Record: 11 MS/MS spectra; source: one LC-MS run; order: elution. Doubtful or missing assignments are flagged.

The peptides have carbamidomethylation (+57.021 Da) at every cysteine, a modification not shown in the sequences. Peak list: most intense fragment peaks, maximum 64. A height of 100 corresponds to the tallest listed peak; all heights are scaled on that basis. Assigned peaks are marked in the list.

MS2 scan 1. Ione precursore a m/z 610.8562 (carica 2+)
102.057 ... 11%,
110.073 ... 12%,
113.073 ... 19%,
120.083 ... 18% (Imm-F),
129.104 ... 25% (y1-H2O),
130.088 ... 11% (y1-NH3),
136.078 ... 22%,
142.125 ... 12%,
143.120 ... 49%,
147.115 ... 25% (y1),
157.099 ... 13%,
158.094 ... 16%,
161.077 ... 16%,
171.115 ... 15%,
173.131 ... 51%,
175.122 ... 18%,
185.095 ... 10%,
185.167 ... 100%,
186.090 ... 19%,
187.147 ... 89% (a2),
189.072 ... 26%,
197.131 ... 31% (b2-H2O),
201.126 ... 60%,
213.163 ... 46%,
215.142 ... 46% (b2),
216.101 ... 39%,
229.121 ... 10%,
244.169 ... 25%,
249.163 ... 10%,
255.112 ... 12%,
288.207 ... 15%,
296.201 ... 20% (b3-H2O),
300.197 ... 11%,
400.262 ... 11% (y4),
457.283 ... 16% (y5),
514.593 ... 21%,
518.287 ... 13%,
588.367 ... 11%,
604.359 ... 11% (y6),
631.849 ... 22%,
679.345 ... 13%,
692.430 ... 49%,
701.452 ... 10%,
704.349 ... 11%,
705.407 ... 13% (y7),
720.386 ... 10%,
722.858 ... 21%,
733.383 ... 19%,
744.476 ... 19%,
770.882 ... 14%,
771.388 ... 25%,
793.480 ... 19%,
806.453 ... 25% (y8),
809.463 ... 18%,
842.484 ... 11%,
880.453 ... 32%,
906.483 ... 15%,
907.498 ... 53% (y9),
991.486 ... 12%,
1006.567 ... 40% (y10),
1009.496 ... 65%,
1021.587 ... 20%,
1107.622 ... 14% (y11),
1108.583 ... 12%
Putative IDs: {"ITVTTTFGPGVK": 0.99}
Modifications: none | Elemental formula: C56H93N13O17 | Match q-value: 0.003 | Observed mass: 1219.698 Da | Termini: one end was not made by the enzyme | Order taken from the database: P9-V11

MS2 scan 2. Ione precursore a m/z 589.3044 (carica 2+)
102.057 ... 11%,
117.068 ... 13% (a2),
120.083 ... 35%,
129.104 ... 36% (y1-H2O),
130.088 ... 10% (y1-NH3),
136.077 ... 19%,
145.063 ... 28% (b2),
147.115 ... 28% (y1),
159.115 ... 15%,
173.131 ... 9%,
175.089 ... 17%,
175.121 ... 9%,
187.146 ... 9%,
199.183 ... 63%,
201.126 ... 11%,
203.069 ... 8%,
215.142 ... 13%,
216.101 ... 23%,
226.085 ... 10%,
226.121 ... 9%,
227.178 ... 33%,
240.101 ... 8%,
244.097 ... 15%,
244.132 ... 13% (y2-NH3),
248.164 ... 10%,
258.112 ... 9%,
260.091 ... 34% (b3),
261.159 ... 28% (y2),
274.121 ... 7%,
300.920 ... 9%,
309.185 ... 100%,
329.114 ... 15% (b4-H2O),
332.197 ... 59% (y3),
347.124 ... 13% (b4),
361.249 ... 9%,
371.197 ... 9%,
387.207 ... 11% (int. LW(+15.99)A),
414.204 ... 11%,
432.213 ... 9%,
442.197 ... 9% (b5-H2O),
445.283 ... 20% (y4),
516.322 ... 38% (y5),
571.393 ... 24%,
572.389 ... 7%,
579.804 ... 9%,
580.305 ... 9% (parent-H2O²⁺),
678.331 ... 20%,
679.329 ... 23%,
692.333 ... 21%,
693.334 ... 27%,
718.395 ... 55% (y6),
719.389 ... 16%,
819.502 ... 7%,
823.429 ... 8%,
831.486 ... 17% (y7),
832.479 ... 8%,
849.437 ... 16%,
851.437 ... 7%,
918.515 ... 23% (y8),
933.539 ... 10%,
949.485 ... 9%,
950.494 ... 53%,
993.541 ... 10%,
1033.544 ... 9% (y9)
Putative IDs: {"SGDSLW(+15.99)AIANK": 0.90}
Modifications: oxidation on W6 | Elemental formula: C51H80N14O18 | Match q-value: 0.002 | Observed mass: 1176.594 Da | Order taken from the database: S1-G2

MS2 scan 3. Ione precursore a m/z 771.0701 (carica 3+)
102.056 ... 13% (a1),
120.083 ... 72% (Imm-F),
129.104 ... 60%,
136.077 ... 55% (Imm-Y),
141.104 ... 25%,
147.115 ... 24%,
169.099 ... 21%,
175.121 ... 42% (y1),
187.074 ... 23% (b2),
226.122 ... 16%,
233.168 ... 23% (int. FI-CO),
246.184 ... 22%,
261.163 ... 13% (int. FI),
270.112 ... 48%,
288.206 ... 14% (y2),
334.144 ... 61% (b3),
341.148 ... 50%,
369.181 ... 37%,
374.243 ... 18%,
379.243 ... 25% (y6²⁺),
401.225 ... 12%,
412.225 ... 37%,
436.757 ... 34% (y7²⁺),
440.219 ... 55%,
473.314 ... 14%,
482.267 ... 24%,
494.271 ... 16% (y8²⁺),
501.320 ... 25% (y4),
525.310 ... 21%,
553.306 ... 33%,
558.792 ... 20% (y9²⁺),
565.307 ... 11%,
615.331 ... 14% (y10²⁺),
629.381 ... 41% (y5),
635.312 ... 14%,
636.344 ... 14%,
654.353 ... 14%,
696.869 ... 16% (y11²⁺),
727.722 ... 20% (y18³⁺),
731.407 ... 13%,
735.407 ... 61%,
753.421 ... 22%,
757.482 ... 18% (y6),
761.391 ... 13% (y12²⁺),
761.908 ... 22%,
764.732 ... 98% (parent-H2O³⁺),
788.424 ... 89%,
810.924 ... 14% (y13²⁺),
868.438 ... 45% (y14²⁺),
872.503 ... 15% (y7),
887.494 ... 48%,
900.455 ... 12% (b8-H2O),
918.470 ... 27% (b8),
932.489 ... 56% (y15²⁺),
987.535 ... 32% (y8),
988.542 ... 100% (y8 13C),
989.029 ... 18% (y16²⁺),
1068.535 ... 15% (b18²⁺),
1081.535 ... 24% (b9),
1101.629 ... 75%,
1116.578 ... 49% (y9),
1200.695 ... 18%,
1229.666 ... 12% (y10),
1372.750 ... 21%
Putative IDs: {"EGFIKDVEYIEDDKQNVIR picked at isotope +1": 0.99}
Modifications: none | Elemental formula: C102H160N26O35 | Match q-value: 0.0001 | Protein: Small ribosomal subunit protein uS8 (rpsH, A0AAW9K143) | Observed mass: 2310.188 Da (M+1 peak) | Order taken from the database: N16-V17

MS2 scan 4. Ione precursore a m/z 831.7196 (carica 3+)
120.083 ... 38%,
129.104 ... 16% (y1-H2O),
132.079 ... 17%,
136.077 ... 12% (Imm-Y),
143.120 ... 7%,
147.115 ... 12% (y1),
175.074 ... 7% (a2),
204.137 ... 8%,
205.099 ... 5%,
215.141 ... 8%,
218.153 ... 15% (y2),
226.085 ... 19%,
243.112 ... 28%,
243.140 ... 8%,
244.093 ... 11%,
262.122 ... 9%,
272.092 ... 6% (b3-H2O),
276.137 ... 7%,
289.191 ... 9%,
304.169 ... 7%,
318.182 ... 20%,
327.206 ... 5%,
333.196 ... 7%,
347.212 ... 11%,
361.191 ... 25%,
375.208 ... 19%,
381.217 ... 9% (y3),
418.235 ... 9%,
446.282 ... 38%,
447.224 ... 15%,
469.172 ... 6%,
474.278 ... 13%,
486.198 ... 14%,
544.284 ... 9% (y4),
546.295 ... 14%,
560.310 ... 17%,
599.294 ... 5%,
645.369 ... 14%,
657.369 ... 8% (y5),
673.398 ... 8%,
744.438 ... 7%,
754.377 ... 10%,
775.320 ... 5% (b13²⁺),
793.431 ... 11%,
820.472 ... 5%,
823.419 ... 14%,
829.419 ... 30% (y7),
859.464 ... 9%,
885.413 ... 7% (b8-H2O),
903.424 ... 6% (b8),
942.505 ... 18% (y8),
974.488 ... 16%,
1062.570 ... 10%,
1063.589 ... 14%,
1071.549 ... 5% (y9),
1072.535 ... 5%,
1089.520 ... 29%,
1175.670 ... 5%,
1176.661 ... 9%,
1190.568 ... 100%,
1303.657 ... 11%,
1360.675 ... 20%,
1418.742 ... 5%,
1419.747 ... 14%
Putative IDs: {"DSSYLHTVCENNELGDIYYAK picked at isotope +2": 0.85}
Modifications: only the fixed ones | Elemental formula: C108H159N27O39S | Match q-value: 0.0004 | Protein: Gfo/Idh/MocA family oxidoreductase (RAK27_01730, A0AAW9JYF8) | Observed mass: 2492.137 Da (M+2 peak) | Order taken from the database: D1-V8, C9-N12, G15-D16

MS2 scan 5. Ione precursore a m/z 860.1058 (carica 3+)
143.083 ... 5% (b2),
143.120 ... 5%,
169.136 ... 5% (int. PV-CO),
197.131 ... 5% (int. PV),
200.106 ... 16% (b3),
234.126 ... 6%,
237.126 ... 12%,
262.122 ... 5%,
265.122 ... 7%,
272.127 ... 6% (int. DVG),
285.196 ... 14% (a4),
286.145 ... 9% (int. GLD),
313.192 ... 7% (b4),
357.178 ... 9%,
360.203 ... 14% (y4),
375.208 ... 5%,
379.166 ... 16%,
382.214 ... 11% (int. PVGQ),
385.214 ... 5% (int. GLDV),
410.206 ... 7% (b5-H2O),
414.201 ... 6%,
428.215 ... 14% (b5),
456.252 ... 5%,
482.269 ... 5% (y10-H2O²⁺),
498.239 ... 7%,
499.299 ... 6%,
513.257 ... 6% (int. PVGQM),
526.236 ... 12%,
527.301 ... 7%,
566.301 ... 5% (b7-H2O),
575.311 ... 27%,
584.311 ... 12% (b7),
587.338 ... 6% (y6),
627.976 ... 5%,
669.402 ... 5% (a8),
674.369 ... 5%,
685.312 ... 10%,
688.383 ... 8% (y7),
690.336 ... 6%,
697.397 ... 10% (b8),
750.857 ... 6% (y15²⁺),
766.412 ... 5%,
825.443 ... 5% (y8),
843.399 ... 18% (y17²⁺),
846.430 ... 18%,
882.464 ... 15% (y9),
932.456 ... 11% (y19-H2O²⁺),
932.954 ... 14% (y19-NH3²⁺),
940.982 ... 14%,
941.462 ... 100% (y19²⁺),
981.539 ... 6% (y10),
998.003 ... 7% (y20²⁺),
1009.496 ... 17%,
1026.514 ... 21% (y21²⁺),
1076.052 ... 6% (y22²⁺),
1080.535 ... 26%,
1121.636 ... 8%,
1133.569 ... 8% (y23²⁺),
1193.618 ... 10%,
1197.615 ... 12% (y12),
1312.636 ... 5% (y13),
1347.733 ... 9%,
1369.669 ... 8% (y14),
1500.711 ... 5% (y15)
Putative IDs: {"AAGLDVGLPVGQMGN(+0.98)SEVGHTNIGAGR": 0.99}
Modifications: deamidation on N15 | Elemental formula: C107H176N34O38S | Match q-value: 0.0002 | Protein: 2,3-bisphosphoglycerate-independent phosphoglycerate mutase (gpmI, A0AAW9K1F3) | Observed mass: 2577.296 Da | Order taken from the database: P9-V10, G11-Q12, S16-E17, N22-I23, G24-R27

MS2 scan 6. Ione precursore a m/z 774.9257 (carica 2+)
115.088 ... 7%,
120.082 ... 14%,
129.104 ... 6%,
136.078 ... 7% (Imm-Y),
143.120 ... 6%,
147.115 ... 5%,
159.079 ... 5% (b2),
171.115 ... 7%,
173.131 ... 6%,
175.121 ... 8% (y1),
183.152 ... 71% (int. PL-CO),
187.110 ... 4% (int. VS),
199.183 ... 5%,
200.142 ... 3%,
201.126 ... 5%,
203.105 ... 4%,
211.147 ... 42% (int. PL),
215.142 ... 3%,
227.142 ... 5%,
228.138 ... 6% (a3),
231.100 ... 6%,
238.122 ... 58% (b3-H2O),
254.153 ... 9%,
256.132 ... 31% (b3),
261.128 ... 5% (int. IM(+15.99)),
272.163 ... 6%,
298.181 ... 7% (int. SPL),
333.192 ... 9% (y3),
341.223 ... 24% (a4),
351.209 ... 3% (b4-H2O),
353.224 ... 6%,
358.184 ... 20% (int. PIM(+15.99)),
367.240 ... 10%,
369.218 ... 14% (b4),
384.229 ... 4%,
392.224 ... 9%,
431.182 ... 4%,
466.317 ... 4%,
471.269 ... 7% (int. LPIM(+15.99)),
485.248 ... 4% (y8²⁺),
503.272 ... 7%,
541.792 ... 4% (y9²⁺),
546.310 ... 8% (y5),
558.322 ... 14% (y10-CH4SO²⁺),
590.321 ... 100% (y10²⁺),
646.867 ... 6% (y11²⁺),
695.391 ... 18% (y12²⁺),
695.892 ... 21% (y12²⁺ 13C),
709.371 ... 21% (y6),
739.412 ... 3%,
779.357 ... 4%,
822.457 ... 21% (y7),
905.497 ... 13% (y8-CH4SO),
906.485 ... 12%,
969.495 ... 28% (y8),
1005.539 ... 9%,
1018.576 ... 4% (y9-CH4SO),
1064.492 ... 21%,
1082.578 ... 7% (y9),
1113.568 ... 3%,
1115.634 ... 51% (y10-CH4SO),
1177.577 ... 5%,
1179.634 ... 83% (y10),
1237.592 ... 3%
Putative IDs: {"ASPLPIM(+15.99)IYNVSAR picked at isotope +1": 0.99}
Modifications: oxidation on M7 | Elemental formula: C69H114N18O20S | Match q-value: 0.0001 | Protein: 4-hydroxy-tetrahydrodipicolinate synthase (dapA, A0AAW9JYF3) | Observed mass: 1547.837 Da (M+1 peak) | Order taken from the database: A1-S2, N10-V11, S12-A13

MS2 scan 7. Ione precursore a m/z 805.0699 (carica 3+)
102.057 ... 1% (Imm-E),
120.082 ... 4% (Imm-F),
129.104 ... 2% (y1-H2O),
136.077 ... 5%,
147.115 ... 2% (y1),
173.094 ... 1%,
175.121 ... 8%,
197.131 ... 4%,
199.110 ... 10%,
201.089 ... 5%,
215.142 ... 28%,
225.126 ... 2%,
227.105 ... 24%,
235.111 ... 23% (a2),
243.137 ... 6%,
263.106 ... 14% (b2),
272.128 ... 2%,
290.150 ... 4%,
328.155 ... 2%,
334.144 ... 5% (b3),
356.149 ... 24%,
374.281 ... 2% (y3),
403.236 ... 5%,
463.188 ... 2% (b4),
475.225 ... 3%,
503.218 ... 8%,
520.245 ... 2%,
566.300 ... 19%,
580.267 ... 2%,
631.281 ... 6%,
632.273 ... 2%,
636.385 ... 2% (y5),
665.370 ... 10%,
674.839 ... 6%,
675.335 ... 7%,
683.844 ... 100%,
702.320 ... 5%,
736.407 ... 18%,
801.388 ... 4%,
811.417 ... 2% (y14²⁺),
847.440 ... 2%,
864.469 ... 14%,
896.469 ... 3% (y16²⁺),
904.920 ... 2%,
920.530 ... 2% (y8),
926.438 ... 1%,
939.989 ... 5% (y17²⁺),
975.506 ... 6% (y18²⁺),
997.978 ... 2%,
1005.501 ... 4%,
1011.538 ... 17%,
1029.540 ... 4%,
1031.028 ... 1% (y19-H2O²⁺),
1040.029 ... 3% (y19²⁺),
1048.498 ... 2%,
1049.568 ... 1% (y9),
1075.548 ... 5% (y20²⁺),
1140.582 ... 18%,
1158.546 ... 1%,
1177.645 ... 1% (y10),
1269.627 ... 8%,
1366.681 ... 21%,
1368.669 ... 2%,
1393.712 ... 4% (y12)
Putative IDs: {"DFAEASGIEVSEQEGNIFDKVK picked at isotope +1": 0.99}
Modifications: none | Elemental formula: C105H162N26O39 | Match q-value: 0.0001 | Protein: Chaperone protein DnaJ (dnaJ, A0AAW9K179) | Observed mass: 2412.188 Da (M+1 peak) | Order taken from the database: D1-F2, G7-I8, E9-V10, S11-E12, G15-I17, F18-D19, K20-V21

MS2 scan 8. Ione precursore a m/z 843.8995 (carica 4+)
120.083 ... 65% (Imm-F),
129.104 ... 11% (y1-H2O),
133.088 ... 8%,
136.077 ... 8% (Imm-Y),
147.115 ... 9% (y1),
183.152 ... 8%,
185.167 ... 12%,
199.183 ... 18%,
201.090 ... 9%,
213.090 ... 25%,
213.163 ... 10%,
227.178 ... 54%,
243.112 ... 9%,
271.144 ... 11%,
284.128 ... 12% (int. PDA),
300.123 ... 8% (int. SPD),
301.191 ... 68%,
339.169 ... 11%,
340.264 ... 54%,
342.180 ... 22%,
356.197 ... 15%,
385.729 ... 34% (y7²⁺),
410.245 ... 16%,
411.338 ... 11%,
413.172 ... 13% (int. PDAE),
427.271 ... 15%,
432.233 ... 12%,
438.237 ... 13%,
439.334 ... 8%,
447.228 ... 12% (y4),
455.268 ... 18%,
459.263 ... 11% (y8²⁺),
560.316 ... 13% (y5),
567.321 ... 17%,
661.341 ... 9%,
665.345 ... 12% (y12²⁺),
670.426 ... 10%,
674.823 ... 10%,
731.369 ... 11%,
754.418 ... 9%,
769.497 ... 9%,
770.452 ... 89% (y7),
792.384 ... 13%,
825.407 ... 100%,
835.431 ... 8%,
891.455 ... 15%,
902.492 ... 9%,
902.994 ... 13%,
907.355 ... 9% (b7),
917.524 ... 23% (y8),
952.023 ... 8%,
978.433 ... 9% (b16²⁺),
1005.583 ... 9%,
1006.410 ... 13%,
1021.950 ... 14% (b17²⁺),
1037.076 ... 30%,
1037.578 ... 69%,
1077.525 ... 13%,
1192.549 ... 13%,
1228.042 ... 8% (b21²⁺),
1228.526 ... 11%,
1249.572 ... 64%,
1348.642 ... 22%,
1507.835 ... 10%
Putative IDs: {"CM(+15.99)DHYLAVEEKPDFGFSPDAEFPIINGEK picked at isotope +1": 0.90}
Modifications: oxidation on M2 | Elemental formula: C151H219N35O49S2 | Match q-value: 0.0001 | Protein: Dipeptidase PepV (pepV, A0AAW9K5N3) | Observed mass: 3371.569 Da (M+1 peak) | Order taken from the database: C1-A7, V8-F16, P18-E21, P23-I24, N26-E28

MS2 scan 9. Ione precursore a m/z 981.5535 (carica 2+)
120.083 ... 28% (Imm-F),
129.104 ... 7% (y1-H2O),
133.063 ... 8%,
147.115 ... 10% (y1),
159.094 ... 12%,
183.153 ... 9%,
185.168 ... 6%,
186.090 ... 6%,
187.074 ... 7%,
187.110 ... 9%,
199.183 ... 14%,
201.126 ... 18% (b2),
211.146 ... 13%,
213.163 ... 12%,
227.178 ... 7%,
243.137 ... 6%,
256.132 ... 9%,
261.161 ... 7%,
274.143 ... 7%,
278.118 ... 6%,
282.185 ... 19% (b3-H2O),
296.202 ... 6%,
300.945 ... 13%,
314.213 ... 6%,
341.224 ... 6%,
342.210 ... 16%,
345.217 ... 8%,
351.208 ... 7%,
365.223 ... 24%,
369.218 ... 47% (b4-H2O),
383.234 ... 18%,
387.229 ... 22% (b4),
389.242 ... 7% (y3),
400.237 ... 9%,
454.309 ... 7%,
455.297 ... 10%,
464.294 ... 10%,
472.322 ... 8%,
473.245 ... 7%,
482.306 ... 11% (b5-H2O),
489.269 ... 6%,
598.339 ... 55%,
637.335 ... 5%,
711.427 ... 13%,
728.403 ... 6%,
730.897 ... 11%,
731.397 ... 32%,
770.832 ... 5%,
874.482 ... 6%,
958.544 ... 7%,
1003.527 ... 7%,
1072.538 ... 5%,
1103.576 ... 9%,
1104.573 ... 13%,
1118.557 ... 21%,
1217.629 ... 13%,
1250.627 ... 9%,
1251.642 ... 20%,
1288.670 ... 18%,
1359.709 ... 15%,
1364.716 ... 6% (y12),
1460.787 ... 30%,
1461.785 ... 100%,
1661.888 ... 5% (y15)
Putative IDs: {"ISVSLPLFDETN(+0.98)AALLEK picked at isotope +1": 0.60, "ISVSLPLFDETNAALLEK picked at isotope +2": 0.30}
The extra dalton could be deamidation or an isotope peak.
Protein: Class C sortase (CNY62_04235, A0A1D2LLJ2) | Observed mass: 1961.092 Da (M+1 peak)

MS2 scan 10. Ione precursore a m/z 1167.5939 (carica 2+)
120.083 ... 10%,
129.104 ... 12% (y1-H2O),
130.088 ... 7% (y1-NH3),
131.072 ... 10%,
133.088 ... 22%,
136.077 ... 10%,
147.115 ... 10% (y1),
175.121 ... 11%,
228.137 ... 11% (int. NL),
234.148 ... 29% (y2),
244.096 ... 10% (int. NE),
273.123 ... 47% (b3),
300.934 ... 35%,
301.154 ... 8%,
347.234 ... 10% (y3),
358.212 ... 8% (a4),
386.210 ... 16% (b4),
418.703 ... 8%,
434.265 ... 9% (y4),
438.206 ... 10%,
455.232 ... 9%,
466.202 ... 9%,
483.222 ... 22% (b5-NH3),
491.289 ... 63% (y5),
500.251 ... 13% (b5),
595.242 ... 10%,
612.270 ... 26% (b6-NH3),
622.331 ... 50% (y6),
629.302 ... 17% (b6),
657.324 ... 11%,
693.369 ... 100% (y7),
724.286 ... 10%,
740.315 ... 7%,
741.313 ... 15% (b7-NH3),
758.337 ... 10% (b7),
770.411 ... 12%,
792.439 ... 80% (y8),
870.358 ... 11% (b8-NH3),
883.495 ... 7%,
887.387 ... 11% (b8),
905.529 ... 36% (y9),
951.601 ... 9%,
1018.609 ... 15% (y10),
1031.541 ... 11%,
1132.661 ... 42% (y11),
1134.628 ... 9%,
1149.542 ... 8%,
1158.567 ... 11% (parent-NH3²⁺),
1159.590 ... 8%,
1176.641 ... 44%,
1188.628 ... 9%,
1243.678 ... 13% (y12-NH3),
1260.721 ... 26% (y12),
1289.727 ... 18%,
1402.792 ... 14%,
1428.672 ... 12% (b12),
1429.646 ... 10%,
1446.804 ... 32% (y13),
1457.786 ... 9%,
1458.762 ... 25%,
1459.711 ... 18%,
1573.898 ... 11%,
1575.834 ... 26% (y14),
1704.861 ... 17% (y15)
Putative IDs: {"TGNLNEEEWQNLIVAMGSLSK picked at isotope +1": 0.99}
Modifications: none | Elemental formula: C100H161N27O35S | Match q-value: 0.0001 | Protein: Replicative DNA helicase (dnaB, A0AAW9K1Z6) | Observed mass: 2333.173 Da (M+1 peak) | Order taken from the database: T1-N3

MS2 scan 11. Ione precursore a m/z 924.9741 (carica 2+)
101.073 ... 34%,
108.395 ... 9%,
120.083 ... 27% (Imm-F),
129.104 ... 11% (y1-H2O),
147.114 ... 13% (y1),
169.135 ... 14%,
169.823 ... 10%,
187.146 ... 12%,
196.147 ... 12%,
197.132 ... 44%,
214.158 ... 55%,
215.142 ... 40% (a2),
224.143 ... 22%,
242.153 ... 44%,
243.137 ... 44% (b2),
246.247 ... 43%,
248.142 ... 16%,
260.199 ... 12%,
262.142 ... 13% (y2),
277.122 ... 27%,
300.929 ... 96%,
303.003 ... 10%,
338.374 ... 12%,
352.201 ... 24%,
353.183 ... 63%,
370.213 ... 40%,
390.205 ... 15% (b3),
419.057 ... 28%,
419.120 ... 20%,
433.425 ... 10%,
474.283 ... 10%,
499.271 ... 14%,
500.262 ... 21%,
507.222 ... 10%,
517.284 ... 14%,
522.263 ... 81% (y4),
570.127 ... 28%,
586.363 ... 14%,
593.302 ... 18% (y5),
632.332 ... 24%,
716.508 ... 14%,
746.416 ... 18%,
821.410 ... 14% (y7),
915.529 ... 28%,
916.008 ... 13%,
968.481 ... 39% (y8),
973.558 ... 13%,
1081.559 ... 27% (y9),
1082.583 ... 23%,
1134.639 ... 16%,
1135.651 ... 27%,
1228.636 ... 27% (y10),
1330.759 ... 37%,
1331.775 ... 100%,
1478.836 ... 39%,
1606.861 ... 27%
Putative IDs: {"LEFETFIFDLAPYDK picked at isotope +1": 0.99}
Modifications: none | Elemental formula: C90H126N16O26 | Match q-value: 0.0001 | Protein: ABC transporter ATP-binding protein (RAK27_17610, A0AAW9KBF9) | Observed mass: 1847.934 Da (M+1 peak) | Order taken from the database: L1-E2, E4-T5, D9-L10, P12-Y13

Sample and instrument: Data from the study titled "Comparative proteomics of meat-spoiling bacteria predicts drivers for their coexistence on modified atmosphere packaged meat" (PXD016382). Recorded for this sample: material: bacterial cells; medium: meat simulation medium; time: exponential growth phase. Protease used: trypsin. Acquisition: HCD on Q Exactive HF-X.